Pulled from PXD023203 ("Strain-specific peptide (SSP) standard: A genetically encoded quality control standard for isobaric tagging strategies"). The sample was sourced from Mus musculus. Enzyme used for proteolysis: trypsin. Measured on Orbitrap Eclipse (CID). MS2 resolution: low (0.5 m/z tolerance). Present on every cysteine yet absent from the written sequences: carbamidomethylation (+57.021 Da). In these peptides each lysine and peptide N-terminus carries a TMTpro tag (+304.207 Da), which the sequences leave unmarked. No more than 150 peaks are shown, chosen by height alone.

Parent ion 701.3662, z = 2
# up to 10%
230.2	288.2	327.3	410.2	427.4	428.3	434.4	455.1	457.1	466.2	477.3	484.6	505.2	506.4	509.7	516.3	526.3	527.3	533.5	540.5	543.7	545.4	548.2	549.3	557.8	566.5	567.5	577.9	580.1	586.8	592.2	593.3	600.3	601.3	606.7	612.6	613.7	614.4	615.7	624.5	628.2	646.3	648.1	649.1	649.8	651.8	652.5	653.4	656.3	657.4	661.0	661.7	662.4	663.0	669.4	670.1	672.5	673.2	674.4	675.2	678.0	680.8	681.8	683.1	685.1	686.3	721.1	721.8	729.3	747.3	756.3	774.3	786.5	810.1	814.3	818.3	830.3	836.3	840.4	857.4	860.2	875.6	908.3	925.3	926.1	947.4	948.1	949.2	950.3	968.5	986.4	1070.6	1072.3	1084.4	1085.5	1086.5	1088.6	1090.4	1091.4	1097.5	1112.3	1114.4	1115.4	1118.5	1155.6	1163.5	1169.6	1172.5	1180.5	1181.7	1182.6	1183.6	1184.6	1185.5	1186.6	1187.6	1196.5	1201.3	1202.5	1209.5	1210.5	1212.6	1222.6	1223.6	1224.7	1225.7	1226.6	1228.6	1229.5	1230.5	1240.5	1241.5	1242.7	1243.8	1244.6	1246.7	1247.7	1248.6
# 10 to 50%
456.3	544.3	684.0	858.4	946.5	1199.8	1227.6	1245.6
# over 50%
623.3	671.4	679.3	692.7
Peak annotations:
- y4, 544.3
- y8, 946.5
- b1, 456.3
- b4, 729.3
- b5, 858.4
- b6, 986.4
- b7, 1114.4
- b8, 1227.6
- y4-H2O, 526.3
- y6-H2O, 756.3
- y7-H2O, 857.4
- a1, 428.3
- p-H2O++, 692.7
- b1 M+1, 457.1
- y4 M+1, 545.4
- y8 M+1, 947.4
- b7 M+1, 1115.4
- b8 M+1, 1228.6
Interpretation: EATTEQQLR plus a sodium ion in place of a proton (+21.982 Da), site not determined 90%
Protein: Betaine--homocysteine S-methyltransferase 1 (Bhmt, O35490); Position in protein: 387-395; Species: Mus musculus; Measured neutral mass: 1400.718 Da